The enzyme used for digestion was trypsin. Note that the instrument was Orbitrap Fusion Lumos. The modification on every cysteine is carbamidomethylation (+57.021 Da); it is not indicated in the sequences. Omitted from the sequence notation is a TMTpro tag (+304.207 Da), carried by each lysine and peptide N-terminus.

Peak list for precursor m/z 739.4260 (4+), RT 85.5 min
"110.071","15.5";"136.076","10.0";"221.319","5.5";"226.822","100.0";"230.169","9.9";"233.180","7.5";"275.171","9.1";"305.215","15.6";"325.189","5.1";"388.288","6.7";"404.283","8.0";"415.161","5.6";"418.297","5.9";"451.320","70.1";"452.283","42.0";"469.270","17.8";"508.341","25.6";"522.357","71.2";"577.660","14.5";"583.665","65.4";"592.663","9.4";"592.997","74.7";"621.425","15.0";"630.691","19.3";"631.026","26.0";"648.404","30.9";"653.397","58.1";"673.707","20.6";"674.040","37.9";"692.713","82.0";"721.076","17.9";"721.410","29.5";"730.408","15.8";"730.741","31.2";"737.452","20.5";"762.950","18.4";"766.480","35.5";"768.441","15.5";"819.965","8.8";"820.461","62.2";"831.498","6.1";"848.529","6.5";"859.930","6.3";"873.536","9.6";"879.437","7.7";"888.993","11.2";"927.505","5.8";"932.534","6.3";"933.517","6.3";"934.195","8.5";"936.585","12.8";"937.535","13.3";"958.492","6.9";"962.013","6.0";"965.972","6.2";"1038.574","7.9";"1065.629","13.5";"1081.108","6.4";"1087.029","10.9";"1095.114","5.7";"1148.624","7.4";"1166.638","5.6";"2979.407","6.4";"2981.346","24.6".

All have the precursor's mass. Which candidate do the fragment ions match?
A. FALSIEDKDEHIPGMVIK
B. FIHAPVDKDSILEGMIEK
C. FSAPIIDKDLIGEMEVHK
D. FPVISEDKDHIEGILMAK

It is D, FPVISEDKDHIEGILMAK. b and y ion matches: 4 for A, 2 for B, 2 for C and 18 for D.

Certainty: 0.99
Fragment annotation: y1 +K at 451.32; y2 +A at 522.36; y3 +M at 653.40; y4 +L at 766.48; y6 +GI at 936.59; y7 +E at 1065.63; b1 +F at 452.28; b3 +PV at 648.40; b8^2 at 762.95; b9^2 +D at 820.46; b10^2 +H at 888.99; b10^3 at 593.00; b11^3 +I at 630.69; b12^3 +E at 673.71; b13^2 +G at 1038.57; b13^3 at 692.71; b14^2 +I at 1095.11; b14^3 at 730.41; H immonium at 110.07; tag ion at 305.22; b11^3 M+1 at 631.03; b12^3 M+1 at 674.04; b14^3 M+1 at 730.74